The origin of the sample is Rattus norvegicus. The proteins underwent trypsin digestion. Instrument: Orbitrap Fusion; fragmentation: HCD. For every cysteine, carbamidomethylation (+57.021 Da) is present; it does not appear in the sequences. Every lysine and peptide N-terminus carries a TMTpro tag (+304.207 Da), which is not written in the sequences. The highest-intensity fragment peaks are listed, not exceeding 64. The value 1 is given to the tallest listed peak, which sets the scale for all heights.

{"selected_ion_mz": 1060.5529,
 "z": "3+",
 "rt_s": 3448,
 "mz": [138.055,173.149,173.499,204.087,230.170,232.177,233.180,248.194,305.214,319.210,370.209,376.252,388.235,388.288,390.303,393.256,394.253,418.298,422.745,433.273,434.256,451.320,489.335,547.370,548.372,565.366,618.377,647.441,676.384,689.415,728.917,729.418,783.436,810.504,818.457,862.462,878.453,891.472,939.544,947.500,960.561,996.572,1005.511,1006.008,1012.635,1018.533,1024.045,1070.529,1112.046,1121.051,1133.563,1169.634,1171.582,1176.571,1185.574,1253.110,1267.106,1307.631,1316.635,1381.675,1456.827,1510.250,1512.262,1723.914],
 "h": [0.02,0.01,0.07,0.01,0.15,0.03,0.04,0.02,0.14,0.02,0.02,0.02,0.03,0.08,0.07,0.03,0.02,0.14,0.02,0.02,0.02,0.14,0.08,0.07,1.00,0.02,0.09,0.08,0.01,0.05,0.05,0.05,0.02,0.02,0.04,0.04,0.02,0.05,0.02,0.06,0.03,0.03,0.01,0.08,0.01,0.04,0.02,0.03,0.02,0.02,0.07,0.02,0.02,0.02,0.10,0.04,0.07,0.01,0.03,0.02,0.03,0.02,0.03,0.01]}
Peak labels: 451.320 -> y1 +K; 548.372 -> y2 +P; 647.441 -> y3 +V; 810.504 -> y4 +Y; 939.544 -> y5 +E; 1169.634 -> y7 +ET; 1024.045 -> y12^2; 1381.675 -> y19^2; 418.298 -> b1 +L; 489.335 -> b2 +A; 618.377 -> b3 +E; 689.415 -> b4 +A; 818.457 -> b5 +E; 947.500 -> b6 +E; 1018.533 -> b7 +A; 1133.563 -> b8 +D; 783.436 -> b9^2 +K; 891.472 -> b11^2 +SE; 1006.008 -> b13^2 +ND; 1070.529 -> b14^2 +E; 1121.051 -> b15^2 +T; 1185.574 -> b16^2 +E; 1267.106 -> b17^2 +Y; 1316.635 -> b18^2 +V; 1112.046 -> b15-18^2; 1176.571 -> b16-18^2; 1307.631 -> b18-18^2; 390.303 -> a1; 305.214 -> intact tag
Proposed peptides:
- LAEAEEADKSENDETEYVPK	very high, 99%
PTMs: only the fixed ones; Formula: C119[13C]21H222N26[15N]6O50; Share of listed intensity explained: 70%; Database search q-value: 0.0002; Taxon: Rattus norvegicus; Observed mass: 3178.637 Da